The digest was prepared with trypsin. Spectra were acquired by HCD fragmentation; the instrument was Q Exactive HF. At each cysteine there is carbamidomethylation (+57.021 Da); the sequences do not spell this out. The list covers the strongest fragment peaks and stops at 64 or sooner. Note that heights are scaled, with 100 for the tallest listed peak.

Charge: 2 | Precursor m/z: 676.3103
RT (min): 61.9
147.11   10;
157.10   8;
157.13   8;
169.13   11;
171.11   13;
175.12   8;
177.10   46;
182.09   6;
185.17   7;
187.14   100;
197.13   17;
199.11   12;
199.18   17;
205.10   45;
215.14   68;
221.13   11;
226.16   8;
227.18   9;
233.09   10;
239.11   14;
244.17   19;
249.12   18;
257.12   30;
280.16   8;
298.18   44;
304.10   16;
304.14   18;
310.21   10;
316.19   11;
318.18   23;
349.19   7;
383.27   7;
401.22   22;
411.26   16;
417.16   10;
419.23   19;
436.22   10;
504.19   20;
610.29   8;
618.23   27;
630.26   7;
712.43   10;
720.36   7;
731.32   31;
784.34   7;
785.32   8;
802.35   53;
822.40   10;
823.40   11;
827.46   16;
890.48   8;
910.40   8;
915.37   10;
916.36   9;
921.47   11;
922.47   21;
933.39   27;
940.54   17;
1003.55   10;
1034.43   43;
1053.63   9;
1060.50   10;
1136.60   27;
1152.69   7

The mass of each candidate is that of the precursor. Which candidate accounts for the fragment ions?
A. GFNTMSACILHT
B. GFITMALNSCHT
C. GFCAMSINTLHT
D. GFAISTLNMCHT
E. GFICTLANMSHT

GFITMALNSCHT, labeled B. b and y ions matched: 2 for A, 11 for B, 2 for C, 3 for D and 4 for E.

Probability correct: 99%
Identified fragments:
* 177.10 = a2
* 205.10 = b2
* 239.11 = y2-H2O
* 257.12 = y2
* 318.18 = b3
* 401.22 = b4-H2O
* 417.16 = y3
* 419.23 = b4
* 504.19 = y4
* 618.23 = y5
* 731.32 = y6
* 784.34 = y7-H2O
* 785.32 = y7-NH3
* 802.35 = y7
* 915.37 = y8-H2O
* 916.36 = y8-NH3
* 933.39 = y8
* 1034.43 = y9